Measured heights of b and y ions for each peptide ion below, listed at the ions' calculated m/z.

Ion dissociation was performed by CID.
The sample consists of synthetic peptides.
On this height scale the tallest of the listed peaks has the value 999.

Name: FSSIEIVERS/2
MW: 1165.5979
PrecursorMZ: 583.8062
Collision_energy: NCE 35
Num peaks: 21
235.108 60 b2
262.151 50 y2
322.140 10 b3
366.698 10 y6^2+
391.194 110 y3
423.240 10 y7^2+
435.224 30 b4
466.756 60 y8^2+
490.262 230 y4
510.272 20 y9^2+
531.285 999 b9^2+
564.266 70 b5
603.346 180 y5
677.350 70 b6
732.389 260 y6
776.419 40 b7
845.473 50 y7
905.461 40 b8
932.505 140 y8
1019.537 20 y9
1061.563 10 b9

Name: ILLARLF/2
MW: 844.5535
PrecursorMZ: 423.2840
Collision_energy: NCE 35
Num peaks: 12
166.086 20 y1
227.175 470 b2
310.200 60 y5^2+
340.259 80 b3
366.742 80 y6^2+
411.297 40 b4
435.271 20 y3
506.309 130 y4
567.398 20 b5
619.393 999 y5
680.482 50 b6
732.477 70 y6

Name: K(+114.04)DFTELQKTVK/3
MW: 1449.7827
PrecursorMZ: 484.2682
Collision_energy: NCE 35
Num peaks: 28
147.113 50 y1
238.166 20 y4^2+
246.181 30 y2
253.124 20 b3^2+
302.195 40 y5^2+
303.648 10 b4^2+
347.229 100 y3
358.737 689 y6^2+
368.169 10 b5^2+
423.258 50 y7^2+
424.711 30 b6^2+
473.782 140 y8^2+
475.324 170 y4
488.740 20 b7^2+
505.241 50 b3
547.316 999 y9^2+
552.788 30 b8^2+
603.382 340 y5
604.830 519 y10^2+
606.288 50 b4
652.846 150 b10^2+
716.466 110 y6
735.331 230 b5
845.509 40 y7
848.415 30 b6
946.557 20 y8
976.473 30 b7
1093.625 20 y9

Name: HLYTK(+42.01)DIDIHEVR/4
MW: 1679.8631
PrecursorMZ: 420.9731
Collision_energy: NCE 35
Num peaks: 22
126.079 30 b2^2+
229.127 10 b5^3+
251.150 20 b2
270.648 20 y4^2+
327.190 230 y5^2+
332.842 20 y8^3+
343.187 100 b5^2+
343.506 30 b8^3+
384.704 80 y6^2+
389.544 80 y9^3+
400.701 100 b6^2+
403.230 50 y3
414.214 40 b3
441.246 180 y7^2+
457.243 20 b7^2+
498.759 999 y8^2+
514.756 100 b8^2+
515.261 60 b4
583.812 60 y9^2+
653.373 10 y5
685.367 10 b5
800.394 20 b6

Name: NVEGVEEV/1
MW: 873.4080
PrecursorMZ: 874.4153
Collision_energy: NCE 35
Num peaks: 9
343.161 50 b3
400.183 90 b4
475.240 20 y4
499.251 490 b5
532.261 140 y5
628.294 549 b6
661.304 529 y6
757.336 999 b7
760.372 70 y7

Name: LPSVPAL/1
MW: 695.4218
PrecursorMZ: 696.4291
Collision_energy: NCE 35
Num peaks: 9
211.144 40 b2
298.176 90 b3
300.192 929 y3
397.245 999 b4
399.260 80 y4
486.292 10 y5
494.297 40 b5
565.334 240 b6
583.345 160 y6

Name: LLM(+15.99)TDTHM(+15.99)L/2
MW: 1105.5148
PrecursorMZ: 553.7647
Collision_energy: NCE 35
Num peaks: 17
227.175 278 b2
279.137 55 y2
374.211 166 b3
414.700 28 b7^2+
416.196 97 y3
440.681 638 y7^2+
475.258 139 b4
488.217 486 b8^2+
497.223 444 y8^2+
517.244 361 y4
590.285 180 b5
632.271 139 y5
691.333 42 b6
733.319 624 y6
828.392 97 b7
880.354 999 y7
993.438 28 y8

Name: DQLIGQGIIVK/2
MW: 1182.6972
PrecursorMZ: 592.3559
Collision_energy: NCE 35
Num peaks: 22
244.093 240 b2
246.181 50 y2
329.218 20 y6^2+
357.177 400 b3
357.729 50 y7^2+
359.265 140 y3
414.271 10 y8^2+
470.261 480 b4
470.813 70 y9^2+
472.349 50 y4
527.282 70 b5
529.371 120 y5
534.842 30 y10^2+
655.341 60 b6
657.429 90 y6
712.362 40 b7
714.451 999 y7
825.446 120 b8
827.535 480 y8
938.531 80 b9
940.619 310 y9
1037.599 150 b10

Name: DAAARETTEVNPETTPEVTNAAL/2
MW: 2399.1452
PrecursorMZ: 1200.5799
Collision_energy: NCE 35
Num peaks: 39
489.267 30 y5
588.335 20 y6
614.289 20 b6
692.821 10 b13^2+
715.337 40 b7
717.378 10 y7
743.344 20 b14^2+
793.868 30 b15^2+
814.430 430 y8
816.385 70 b8
842.395 60 b16^2+
906.916 30 b17^2+
915.478 290 y9
945.427 170 b9
956.450 60 b18^2+
1006.974 30 b19^2+
1016.526 200 y10
1036.511 40 y19^2+
1044.496 689 b10
1063.995 10 b20^2+
1072.029 40 y20^2+
1099.514 280 b21^2+
1107.548 50 y21^2+
1135.033 500 b22^2+
1143.066 709 y22^2+
1145.568 80 y11
1158.539 999 b11
1242.621 719 y12
1255.591 40 b12
1356.664 470 y13
1384.634 110 b13
1455.733 80 y14
1485.682 300 b14
1584.775 20 y15
1586.729 480 b15
1683.782 10 b16
1685.823 30 y16
1812.825 20 b17
1911.893 80 b18

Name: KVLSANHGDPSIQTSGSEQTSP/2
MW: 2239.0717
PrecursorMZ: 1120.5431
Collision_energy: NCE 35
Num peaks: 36
341.255 20 b3
428.287 10 b4
553.783 20 b11^2+
613.367 10 b6
674.354 20 b13^2+
750.426 70 b7
792.337 10 y8
796.905 10 b16^2+
814.363 10 y16^2+
840.421 30 b17^2+
871.385 50 y17^2+
893.385 30 y9
904.942 50 b18^2+
906.903 90 y18^2+
922.474 999 b9
950.419 60 y19^2+
968.972 150 b19^2+
1019.527 360 b10
1021.443 110 y10
1056.496 260 y21^2+
1063.011 899 b21^2+
1106.559 30 b11
1219.643 160 b12
1221.559 10 y12
1318.612 529 y13
1347.702 110 b13
1433.639 20 y14
1448.749 50 b14
1490.661 40 y15
1535.781 30 b15
1592.803 30 b16
1627.719 20 y16
1679.835 20 b17
1808.877 50 b18
1812.799 30 y18
1899.832 10 y19

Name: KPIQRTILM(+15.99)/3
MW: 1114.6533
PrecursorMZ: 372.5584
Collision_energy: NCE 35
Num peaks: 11
166.053 210 y1
226.155 30 b2
279.137 70 y2
312.203 50 b5^2+
362.727 50 b6^2+
389.218 20 y6^2+
419.269 160 b7^2+
467.298 100 b4
475.811 999 b8^2+
493.269 20 y4
494.286 30 y8^2+

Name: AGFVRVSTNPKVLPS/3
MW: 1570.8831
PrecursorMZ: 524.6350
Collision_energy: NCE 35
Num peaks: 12
203.103 80 y2
466.751 50 b9^2+
599.351 20 y11^2+
628.859 40 b12^2+
630.372 20 b6
640.403 60 y6
648.885 30 y12^2+
685.401 999 b13^2+
717.404 10 b7
722.420 30 y13^2+
818.452 20 b8
932.495 40 b9

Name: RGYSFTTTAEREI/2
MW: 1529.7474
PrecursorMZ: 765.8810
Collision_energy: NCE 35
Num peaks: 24
377.193 10 b3
417.246 340 y3
460.738 10 y8^2+
464.225 40 b4
534.272 20 y9^2+
546.288 30 y4
577.788 30 y10^2+
611.294 160 b5
617.325 90 y5
635.812 569 b11^2+
687.830 230 y12^2+
700.334 999 b12^2+
712.341 280 b6
718.373 140 y6
813.389 130 b7
819.421 60 y7
914.437 160 b8
920.468 100 y8
985.474 290 b9
1067.537 60 y9
1114.516 659 b10
1154.569 60 y10
1317.632 80 y11
1374.654 190 y12

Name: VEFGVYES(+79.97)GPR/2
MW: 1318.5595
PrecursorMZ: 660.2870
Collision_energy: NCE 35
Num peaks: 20
229.118 110 b2
272.172 30 y2
313.121 20 y5^2+
329.193 80 y3
376.187 30 b3
433.208 70 b4
444.187 20 y7^2+
472.697 130 y8^2+
496.192 80 y4
532.277 200 b5
546.232 549 y9^2+
610.753 999 y10^2+
625.234 150 y5
695.340 60 b6
788.297 420 y6
824.383 30 b7
887.366 50 y7
944.387 120 y8
1091.456 140 y9
1145.455 20 b10